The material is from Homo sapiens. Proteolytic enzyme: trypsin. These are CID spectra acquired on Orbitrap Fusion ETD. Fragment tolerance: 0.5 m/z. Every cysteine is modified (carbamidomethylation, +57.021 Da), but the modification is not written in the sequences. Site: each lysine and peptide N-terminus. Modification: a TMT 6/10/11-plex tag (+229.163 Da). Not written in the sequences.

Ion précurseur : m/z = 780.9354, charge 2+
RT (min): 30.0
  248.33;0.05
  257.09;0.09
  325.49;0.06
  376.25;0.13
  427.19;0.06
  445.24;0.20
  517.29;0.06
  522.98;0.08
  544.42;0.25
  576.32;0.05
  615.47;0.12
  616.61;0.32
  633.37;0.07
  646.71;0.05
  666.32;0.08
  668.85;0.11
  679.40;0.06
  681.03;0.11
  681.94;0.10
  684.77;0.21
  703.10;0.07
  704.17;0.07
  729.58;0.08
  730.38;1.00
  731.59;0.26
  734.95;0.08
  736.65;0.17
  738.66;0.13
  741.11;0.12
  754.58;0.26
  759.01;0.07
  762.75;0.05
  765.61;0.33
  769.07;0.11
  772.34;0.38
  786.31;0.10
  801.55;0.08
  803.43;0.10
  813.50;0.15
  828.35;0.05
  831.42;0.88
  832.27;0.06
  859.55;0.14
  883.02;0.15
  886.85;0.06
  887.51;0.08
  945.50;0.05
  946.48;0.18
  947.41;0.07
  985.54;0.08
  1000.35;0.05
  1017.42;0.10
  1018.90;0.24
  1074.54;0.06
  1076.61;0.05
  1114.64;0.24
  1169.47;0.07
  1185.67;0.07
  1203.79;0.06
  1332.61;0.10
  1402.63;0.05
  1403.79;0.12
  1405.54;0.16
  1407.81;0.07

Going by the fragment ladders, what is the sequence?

The precursor m/z of 780.9354 at charge 2+ translates to a neutral mass of 1559.856 Da.

The y ions, taken from the C-terminus, build up from water plus a proton (19.018):
y1 376.25: +357.23 = K(+229.16)
y3 576.32: +200.07 = a gap that may be A + E, or L/I + S, or T + V (this step gives no order)
y4 633.37: +57.05 = G
y5 730.38: +97.01 = P
y6 859.55: +129.17 = E
y7 946.48: +86.93 = S
y8 1017.42: +70.94 = A
Spacing between the final y ion and MH+: 543.44 = a gap that may be Q + W, after taking off the terminal +229.16 (this step gives no order)

The b-ion series, read from the N-terminus, with a start of 1.007 (one proton):
b2 445.24: +444.23 = a gap that may be N + T, or Q + S, after taking off the terminal +229.16 (this step gives no order)
b3 544.42: +99.18 = V
b4 615.47: +71.05 = A
b6 831.42: +215.95 = a gap that may be D + T, or E + S (this step gives no order)
b8 985.54: +154.12 = a gap that may be G + P (this step gives no order)
b9 1114.64: +129.10 = E
b10 1185.67: +71.03 = A
MH+ minus water minus the last b ion: 357.18 = K(+229.16)

These steps get as far as [444.23]VASEPGEAK, leaving the gaps open.

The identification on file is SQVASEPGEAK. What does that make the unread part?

[TMT6plex]-SQ weighs 444.254, for the gap of 444.23.
Total: 1559.856 Da calculated, 1559.856 Da from the precursor.

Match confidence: 99%
Matched peaks:
376.25	y1
427.19	b2-18
445.24	b2
544.42	b3
576.32	y3
615.47	b4
633.37	y4
730.38	y5
772.34	precursor-18^2
803.43	a6
813.50	b6-18
831.42	b6
832.27	b6 M+1
859.55	y6
946.48	y7
947.41	y7 M+1
985.54	b8
1017.42	y8
1114.64	b9
1185.67	b10